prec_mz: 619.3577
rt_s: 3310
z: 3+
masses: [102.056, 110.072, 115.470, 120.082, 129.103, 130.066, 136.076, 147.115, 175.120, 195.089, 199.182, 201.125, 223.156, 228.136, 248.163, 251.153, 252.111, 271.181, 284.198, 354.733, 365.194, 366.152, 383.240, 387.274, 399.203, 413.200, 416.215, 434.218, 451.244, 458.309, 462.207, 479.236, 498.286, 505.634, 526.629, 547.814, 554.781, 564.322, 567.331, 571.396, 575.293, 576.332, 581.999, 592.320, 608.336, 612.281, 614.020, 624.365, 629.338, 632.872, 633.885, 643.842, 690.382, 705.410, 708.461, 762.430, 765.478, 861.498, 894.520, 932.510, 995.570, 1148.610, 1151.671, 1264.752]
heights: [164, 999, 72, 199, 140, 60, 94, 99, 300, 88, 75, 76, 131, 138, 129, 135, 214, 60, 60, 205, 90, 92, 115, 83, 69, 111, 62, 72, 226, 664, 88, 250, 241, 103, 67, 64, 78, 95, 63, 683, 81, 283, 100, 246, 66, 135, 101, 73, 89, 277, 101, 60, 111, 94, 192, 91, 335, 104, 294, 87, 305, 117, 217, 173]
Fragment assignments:
| m/z | ion |
|---|---|
| 175.120 | y1 |
| 387.274 | y3 |
| 458.309 | y4 |
| 571.396 | y5 |
| 708.461 | y6 |
| 354.733 | y6(2+) |
| 765.478 | y7 |
| 383.240 | y7(2+) |
| 894.520 | y8 |
| 995.570 | y9 |
| 498.286 | y9(2+) |
| 547.814 | y10(2+) |
| 1151.671 | y11 |
| 576.332 | y11(2+) |
| 1264.752 | y12 |
| 632.872 | y12(2+) |
| 505.634 | y14(3+) |
| 228.136 | b2 |
| 479.236 | b4 |
| 592.320 | b5 |
| 705.410 | b6 |
| 762.430 | b7 |
| 861.498 | b8 |
| 1148.610 | b11 |
| 271.181 | y2-NH3 |
| 567.331 | y11-H2O(2+) |
| 624.365 | y12-NH3(2+) |
| 462.207 | b4-NH3 |
| 575.293 | b5-NH3 |
| 451.244 | a4 |
| 195.089 | GH internal |
| 201.125 | VT internal |
| 223.156 | HI-CO internal |
| 251.153 | HI internal |
| 252.111 | NH internal |
| 284.198 | IIG internal |
| 365.194 | NHI internal |
| 366.152 | NNH internal |
| 102.056 | immonium E |
| 110.072 | immonium H |
Peptide matches:
1. INNHIIGVTEGHLAVLR 0.99
Mods: none
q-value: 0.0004
Source protein: Large ribosomal subunit protein uL6m (MRPL6, P32904)
Residues: 107-123
Species: Saccharomyces cerevisiae
Measured neutral mass: 1855.051 Da
Specificity: one end was not made by the enzyme

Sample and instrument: The sample analysed here came from Saccharomyces cerevisiae. Sample details: material: mitochondria; genotype: wild type; method: Orbitrap Exploris 480, DDA positive mode. Digestion was done with trypsin. Fragmentation method: HCD.